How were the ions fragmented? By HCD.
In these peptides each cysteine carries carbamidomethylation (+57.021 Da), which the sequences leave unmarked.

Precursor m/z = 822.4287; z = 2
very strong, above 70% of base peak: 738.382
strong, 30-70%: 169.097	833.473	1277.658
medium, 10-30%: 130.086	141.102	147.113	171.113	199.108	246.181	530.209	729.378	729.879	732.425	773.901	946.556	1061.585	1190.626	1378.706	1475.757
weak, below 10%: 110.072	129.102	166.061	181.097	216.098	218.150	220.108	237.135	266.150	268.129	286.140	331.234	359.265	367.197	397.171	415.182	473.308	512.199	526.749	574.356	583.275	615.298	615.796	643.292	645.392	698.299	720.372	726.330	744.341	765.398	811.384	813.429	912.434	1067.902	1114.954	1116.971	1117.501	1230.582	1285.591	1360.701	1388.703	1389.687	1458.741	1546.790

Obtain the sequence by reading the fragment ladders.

Precursor: m/z 822.4287; charge: 2+; neutral mass: 1642.843 Da.

y ladder, starting at 19.018 for water plus a proton, read from the C-terminus:
y1 147.113: +128.095 = K
y2 246.181: +99.068 = V
y3 359.265: +113.084 = L/I
y4 473.308: +114.043 = N
y5 574.356: +101.048 = T
y6 645.392: +71.036 = A
y7 732.425: +87.033 = S
y8 833.473: +101.048 = T
y9 946.556: +113.083 = L/I
y10 1061.585: +115.029 = D
y11 1190.626: +129.041 = E
y12 1277.658: +87.032 = S
y13 1378.706: +101.048 = T
y14 1475.757: +97.051 = P
y15 1546.790: +71.033 = A
Whole peptide (MH+) minus the last y ion: 97.06 = P

b fragments, read from the N-terminus, starting with one proton (1.007):
b2 169.097: +168.090 = possibly A + P (order not shown)
b3 266.150: +97.053 = P
b4 367.197: +101.047 = T
b6 583.275: +216.078 = possibly D + T, or E + S (order not shown)
b7 698.299: +115.024 = D
b8 811.384: +113.085 = L/I
b9 912.434: +101.050 = T
b? 1285.591: +373.157 = an unassigned stretch
Step from the last b ion to MH+ less water: 340.25 = an unassigned stretch

PAPTSEDLTSATNIVK matches; calculated mass 1642.841 Da. The steps do not tell L from I, so the letters chosen there are not shown by the ladders.

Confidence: 99%
Peak identities: 147.113 = y1; 246.181 = y2; 359.265 = y3; 473.308 = y4; 574.356 = y5; 645.392 = y6; 732.425 = y7; 833.473 = y8; 946.556 = y9; 1061.585 = y10; 1190.626 = y11; 1277.658 = y12; 1378.706 = y13; 1475.757 = y14; 738.382 = y14++; 1546.790 = y15; 773.901 = y15++; 169.097 = b2; 266.150 = b3; 367.197 = b4; 583.275 = b6; 698.299 = b7; 811.384 = b8; 912.434 = b9; 1285.591 = b13; 129.102 = y1-H2O; 130.086 = y1-NH3; 1360.701 = y13-H2O; 1458.741 = y14-NH3; 729.378 = y14-H2O++; 141.102 = a2; 813.429 = precursor-H2O++; 171.113 = internal PT-CO; 181.097 = internal PT-H2O; 199.108 = internal PT; 216.098 = internal TN; 268.129 = internal PTS-H2O; 286.140 = internal PTS; 415.182 = internal PTSE; 530.209 = internal PTSED; 643.292 = internal PTSEDL; 729.879 = y14-H2O++ 13C